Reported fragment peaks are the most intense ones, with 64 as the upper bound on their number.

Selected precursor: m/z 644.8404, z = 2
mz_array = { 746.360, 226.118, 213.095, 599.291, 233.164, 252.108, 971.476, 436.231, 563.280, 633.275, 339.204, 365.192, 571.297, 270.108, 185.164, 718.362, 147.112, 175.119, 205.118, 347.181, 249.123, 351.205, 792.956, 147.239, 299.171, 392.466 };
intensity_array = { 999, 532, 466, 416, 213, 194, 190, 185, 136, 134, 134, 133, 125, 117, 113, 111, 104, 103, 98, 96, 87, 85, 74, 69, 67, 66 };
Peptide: HNIAYFPQIVS
Conf.: very strong
Also possible: n/a
Monoisotopic mass: 1287.6612 Da
Precursor error: +3.9 ppm
Bond coverage: 7 of 10
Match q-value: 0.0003
Species: Homo sapiens
Precursor neutral mass: 1287.666 Da
Order not shown by the fragments: H1-N2, P7-Q8, V10-S11
Peak labels: b6+ 746.360; int. PQ 226.118; b5+ 599.291; b2+ 252.108; b8+ 971.476; b4+ 436.231; int. PQI 339.204; b3+ 365.192; a5+ 571.297; a6+ 718.362; y2+ 205.118; b3-H2O+ 347.181; int. NIA 299.171

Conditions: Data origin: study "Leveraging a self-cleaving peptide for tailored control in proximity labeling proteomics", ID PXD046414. Sample: Homo sapiens. Recorded for this sample: material: cells; extract: streptavidin pull-down of biotinylated proteins. The peptides come from proteins digested with trypsin. Recorded on Q Exactive HF. Fragment peaks have been charge-reduced to 1+ wherever their charge could be determined.